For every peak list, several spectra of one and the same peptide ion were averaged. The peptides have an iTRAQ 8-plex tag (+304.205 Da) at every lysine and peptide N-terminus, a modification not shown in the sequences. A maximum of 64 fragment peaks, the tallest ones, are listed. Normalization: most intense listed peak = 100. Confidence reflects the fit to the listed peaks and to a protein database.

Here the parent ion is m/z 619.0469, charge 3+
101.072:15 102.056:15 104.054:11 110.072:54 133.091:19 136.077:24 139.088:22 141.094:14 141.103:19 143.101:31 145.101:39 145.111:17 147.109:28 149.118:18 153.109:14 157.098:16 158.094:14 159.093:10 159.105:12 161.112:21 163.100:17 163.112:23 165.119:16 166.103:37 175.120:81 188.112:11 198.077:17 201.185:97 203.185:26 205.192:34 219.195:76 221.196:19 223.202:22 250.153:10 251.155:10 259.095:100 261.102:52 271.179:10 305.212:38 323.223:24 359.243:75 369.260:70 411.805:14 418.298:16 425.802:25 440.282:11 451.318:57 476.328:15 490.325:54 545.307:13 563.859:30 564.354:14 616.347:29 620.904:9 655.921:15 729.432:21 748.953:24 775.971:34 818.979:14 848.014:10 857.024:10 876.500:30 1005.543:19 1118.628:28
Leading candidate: KLEFLAADALR
Match probability: 99%
Molecular formula: C71[13C]14H143N21[15N]2O22
Calculated mass: 1854.1188 Da
Backbone bonds with an ion: 8 of 10
Organism: Escherichia coli
Assigned peaks: 175.120 y(1), 359.243 y(3), 545.307 y(5), 616.347 y(6), 729.432 y(7), 876.500 y(8), 1005.543 y(9), 1118.628 y(10), 369.260 b(1)++, 425.802 b(2)++, 490.325 b(3)++, 563.859 b(4)++, 655.921 b(6)++, 748.953 b(8)++, 158.094 y(1)-NH3, 271.179 y(2)-NH3, 775.971 b(9)-NH3++, 102.056 E immonium, 305.212 whole tag, 564.354 b(4)++ isotope

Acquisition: Sample from Escherichia coli. The fragmentation method was HCD.